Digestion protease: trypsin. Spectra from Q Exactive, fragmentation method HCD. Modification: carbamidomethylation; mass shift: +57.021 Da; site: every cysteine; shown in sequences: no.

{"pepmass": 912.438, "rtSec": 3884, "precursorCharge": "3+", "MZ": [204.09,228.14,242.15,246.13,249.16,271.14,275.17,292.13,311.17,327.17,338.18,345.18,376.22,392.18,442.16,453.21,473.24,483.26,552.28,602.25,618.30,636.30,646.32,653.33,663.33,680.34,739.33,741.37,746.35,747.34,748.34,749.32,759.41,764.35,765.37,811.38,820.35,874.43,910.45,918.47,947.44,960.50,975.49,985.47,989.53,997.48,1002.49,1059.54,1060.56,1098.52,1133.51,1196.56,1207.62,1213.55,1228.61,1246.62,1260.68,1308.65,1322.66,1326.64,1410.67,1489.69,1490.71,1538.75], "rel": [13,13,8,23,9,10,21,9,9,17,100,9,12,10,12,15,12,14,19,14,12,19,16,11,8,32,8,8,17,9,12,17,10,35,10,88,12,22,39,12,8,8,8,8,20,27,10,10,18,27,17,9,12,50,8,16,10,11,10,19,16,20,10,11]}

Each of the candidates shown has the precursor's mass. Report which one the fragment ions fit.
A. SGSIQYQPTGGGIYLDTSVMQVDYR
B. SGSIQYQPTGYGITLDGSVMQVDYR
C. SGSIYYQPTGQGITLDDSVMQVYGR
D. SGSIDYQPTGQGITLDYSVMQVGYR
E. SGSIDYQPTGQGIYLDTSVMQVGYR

Answer: A

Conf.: firm, 99%
Marked peaks: 338.18 -> y2, 453.21 -> y3, 552.28 -> y4, 680.34 -> y5, 811.38 -> y6, 910.45 -> y7, 997.48 -> y8, 1098.52 -> y9, 1213.55 -> y10, 1326.64 -> y11, 1489.69 -> y12, 345.18 -> b4, 473.24 -> b5, 636.30 -> b6, 764.35 -> b7, 1133.51 -> b12, 1246.62 -> b13, 1308.65 -> y11-H2O, 327.17 -> b4-H2O, 746.35 -> b7-H2O, 747.34 -> b7-NH3, 1228.61 -> b13-H2O, 228.14 -> internal QV, 242.15 -> internal IQ, 292.13 -> internal QY, 392.18 -> internal YLD, 483.26 -> internal PTGGGI